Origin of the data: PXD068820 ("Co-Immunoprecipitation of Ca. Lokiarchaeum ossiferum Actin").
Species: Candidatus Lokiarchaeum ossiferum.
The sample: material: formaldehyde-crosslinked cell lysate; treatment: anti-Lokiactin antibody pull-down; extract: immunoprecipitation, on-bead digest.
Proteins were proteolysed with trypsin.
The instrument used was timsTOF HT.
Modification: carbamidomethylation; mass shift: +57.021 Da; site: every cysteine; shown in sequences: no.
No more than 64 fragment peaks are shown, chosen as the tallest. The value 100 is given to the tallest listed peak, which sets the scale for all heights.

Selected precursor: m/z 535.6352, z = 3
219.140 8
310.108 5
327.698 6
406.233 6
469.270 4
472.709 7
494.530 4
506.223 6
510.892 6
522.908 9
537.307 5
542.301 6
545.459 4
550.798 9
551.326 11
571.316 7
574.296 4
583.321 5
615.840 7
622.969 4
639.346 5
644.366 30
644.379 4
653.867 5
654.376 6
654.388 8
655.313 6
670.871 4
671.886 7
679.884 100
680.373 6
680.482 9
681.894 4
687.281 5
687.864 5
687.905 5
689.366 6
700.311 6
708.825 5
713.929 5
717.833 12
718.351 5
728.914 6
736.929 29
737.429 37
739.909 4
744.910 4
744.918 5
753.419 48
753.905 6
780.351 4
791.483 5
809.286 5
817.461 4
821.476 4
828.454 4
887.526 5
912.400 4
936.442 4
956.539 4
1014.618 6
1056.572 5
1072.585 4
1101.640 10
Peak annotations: y8 at 1014.618, y9 at 1101.640, y9^2 at 551.326, y10^2 at 644.366, y11^2 at 679.884, y12^2 at 753.419, y12-17^2 at 744.910
Top hit: VFAWSPIRELMKK
How sure: 90%
Other candidates: nothing close
Formula: C76H121N19O17S
Theoretical neutral mass: 1603.8909 Da
Error: -4.4 ppm
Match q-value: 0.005
Protein match: Archaeal histone A (NEF87_003109, A0ABY6HTI7)
Location: 3-15
Protein's organism: Candidatus Lokiarchaeum
Order not fixed by the main ion series: P6-K13